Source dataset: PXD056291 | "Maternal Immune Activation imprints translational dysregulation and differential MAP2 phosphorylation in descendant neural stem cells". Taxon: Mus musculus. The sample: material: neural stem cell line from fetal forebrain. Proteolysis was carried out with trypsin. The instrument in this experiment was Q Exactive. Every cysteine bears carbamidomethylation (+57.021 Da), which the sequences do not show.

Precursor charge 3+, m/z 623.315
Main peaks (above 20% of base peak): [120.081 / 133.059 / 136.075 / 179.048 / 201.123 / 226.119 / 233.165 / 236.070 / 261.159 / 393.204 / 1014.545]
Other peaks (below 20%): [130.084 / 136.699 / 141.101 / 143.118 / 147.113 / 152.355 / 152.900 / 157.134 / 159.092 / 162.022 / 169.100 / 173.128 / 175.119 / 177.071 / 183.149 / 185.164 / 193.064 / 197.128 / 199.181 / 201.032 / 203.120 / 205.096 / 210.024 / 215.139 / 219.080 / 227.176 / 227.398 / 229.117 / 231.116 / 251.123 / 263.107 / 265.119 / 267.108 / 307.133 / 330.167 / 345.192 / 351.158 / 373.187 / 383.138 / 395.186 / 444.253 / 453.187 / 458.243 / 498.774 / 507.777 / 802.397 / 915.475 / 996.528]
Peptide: EHWVHILVPAGFVFGC
Match probability: 99%
Modified residues: only the fixed ones
Formula: C90H126N22O20S
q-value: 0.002
Protein: NADH dehydrogenase [ubiquinone] 1 beta subcomplex subunit 1 (Ndufb1, P0DN34)
Position in protein: 9-24
Measured neutral mass: 1866.923 Da
Residues whose order the peaks leave open: E1-H2, V4-I6, P9-V13
Identified fragments:
120.081 imm F
159.092 imm W
179.048 y1+
197.128 VP internal
199.181 IL-CO internal
205.096 GF internal
226.119 PAG internal
227.176 IL internal
236.070 y2+
267.108 b2+
373.187 PAGF internal
383.138 y3+
453.187 b3+
458.243 b7++
498.774 b8-H2O++
507.777 b8++
802.397 b6+
915.475 b7+
1014.545 b8+